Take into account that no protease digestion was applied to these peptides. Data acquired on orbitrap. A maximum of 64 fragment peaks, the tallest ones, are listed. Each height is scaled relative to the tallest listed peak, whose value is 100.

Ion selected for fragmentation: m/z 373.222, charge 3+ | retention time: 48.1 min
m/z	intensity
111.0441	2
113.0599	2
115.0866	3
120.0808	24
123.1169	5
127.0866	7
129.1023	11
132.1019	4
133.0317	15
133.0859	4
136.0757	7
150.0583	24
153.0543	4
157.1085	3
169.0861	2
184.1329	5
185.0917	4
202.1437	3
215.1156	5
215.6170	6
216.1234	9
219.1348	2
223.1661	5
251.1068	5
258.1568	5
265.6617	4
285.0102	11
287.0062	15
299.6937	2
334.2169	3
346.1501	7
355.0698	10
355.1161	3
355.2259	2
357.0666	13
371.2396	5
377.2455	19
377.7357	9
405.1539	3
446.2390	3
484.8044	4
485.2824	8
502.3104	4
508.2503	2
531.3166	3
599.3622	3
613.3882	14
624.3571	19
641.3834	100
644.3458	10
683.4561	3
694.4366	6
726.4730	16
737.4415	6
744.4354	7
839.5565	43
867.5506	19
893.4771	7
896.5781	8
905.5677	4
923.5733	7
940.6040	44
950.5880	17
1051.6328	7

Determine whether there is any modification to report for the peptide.
The answer is no.

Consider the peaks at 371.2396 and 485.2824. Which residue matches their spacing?
A gap of 114.0428 fits asparagine (N), residue mass 114.0429.

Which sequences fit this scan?
RTLNRILTM [near certain]

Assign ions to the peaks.
b5 = 641.3834 | a7 = 839.5565 | y1 = 150.0583 | b5-NH3 = 624.3571 | b7 = 867.5506 | b8-H2O = 950.5880 | a5 = 613.3882 | b6++ = 377.7357 | b4 = 485.2824 | b6-NH3 = 737.4415 | y2 = 251.1068 | b3 = 371.2396 | b2 = 258.1568 | b8++ = 484.8044

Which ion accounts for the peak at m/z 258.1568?
The peak at m/z 258.1568 belongs to b2, i.e. the first 2 residues (RT), charge 1+.

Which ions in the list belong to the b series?
b2, b3, b4, b5, b6, b7 and b8.

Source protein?
Small ribosomal subunit protein bS21m (MRPS21, P82921), residues 24 to 32.

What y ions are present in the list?
y1 and y2.